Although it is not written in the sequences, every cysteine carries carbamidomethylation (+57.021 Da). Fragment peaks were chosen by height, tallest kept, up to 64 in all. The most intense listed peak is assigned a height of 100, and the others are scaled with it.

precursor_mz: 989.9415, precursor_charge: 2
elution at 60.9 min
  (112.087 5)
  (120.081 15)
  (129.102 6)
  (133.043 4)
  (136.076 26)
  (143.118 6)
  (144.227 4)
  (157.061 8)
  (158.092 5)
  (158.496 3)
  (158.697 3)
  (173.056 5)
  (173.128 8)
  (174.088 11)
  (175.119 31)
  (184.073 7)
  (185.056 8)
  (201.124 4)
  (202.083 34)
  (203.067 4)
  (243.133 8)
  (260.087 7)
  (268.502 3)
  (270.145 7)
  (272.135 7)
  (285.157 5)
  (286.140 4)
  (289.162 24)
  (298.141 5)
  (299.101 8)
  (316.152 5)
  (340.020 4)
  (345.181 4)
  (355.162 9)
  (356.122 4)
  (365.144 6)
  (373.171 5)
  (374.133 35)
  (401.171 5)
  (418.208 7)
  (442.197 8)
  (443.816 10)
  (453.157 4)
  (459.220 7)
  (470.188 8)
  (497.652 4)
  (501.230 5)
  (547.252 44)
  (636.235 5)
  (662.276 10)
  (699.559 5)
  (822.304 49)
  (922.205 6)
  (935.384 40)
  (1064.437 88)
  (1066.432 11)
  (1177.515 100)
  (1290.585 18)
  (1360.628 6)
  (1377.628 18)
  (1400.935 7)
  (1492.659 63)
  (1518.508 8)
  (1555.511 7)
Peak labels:
mz,ion
175.119,y1 +R
289.162,y2 +N
418.208,y3 +E
547.252,y4 +E
662.276,y5 +D
822.304,y6 +C
935.384,y7 +I
1064.437,y8 +E
1177.515,y9 +I
1290.585,y10 +L
1377.628,y11 +S
1492.659,y12 +D
202.083,b2 +NS
374.133,b4 +DG
158.092,y1-NH3
272.135,y2-NH3
401.171,y3-NH3
1360.628,y11-NH3
184.073,b2-H2O
185.056,b2-NH3
299.101,b3-H2O
356.122,b4-H2O
470.188,b5-NH3
174.088,a2
173.056,internal DG
173.128,internal SL-CO
201.124,internal SL
203.067,internal SD
243.133,internal IE
260.087,internal SDG
286.140,internal DGI
298.141,internal IDS-H2O
316.152,internal IDS
373.171,internal SDGI
112.087,imm R-NH3
133.043,imm C(cam)
Leading candidate: NSDGIDSLIEICDEENR
Match probability: 99%
Modifications: only the fixed ones | Mass error: +5.0 ppm | Share of listed intensity explained: 78% | Source protein: Uncharacterized protein (HMPREF9195_01624, A0AA87NLG9) | Stretches of unproven order: N1-S2, D3-G4

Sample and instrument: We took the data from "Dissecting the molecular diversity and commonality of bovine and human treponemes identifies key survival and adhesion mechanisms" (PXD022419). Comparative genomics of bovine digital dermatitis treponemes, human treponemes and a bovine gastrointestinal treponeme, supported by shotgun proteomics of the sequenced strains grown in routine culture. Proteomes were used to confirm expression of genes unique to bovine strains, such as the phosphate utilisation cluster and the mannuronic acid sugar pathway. Protease used: trypsin. Measured on Q Exactive.